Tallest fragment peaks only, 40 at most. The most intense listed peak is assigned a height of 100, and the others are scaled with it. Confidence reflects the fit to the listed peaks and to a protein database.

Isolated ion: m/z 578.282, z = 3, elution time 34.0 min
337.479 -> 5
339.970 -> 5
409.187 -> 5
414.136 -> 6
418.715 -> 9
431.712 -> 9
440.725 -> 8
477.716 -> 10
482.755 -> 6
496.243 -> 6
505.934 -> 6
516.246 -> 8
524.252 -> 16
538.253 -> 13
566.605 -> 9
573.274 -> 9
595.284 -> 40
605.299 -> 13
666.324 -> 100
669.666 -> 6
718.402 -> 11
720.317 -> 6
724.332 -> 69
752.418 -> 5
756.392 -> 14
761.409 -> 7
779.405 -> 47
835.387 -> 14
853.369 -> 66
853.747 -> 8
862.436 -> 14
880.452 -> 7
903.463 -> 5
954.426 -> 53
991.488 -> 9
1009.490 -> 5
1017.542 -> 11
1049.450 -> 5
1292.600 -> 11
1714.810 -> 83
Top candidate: DSHAIAALTEWDEFK
Confidence in the match: almost certain, 99%
Calculated mass: 1731.8104 Da
Species: Phytophthora nicotianae
Order not shown by the fragments: D1-I5, D12-E13, F14-K15
Ion assignments: 666.324 = b7; 724.332 = y5; 853.369 = y6; 954.426 = y7; 779.405 = b8; 595.284 = b6; 524.252 = b5; 862.436 = b9-H2O; 605.299 = y10++; 538.253 = y4; 1292.600 = b12-H2O; 477.716 = y7++; 991.488 = b10-H2O; 440.725 = b9++; 761.409 = b8-H2O; 880.452 = b9; 496.243 = b10-H2O++; 720.317 = b13++; 1009.490 = b10

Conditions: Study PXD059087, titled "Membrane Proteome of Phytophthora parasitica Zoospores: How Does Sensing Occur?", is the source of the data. In terms of species, the sample is from Phytophthora nicotianae. Conditions of this sample: material: zoospore cell body membrane fraction; time: zoospore stage; medium: V8 liquid medium, then 2% water agar for 7 days, zoospores released in water; extract: membrane-enriched (Mem-PER), SDS-PAGE gel band in-gel tryptic digest. The digesting enzyme was trypsin. Note that the instrument was timsTOF Pro.